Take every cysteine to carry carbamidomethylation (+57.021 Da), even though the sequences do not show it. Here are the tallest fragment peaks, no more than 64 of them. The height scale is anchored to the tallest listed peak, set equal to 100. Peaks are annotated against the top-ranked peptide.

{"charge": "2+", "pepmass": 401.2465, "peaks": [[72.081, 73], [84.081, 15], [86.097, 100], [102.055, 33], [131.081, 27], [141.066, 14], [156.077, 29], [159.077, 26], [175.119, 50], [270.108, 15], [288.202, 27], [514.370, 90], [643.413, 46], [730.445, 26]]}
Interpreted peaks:
175.119 → y1
288.202 → y2
514.370 → y4
643.413 → y5
730.445 → y6
159.077 → b2
141.066 → b2-H2O
270.108 → b3-H2O
131.081 → a2
86.097 → L/I immonium
102.055 → E immonium
Candidates: {"ASEIIIR": "99%"}
Modifications: none; Elemental formula: C35H64N10O11; Calculated mass: 800.4756 Da; Explained intensity: 80%; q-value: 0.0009; Species: Rattus norvegicus; Observed mass: 800.478 Da

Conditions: Material from Rattus norvegicus was analysed. Proteins were proteolysed with trypsin.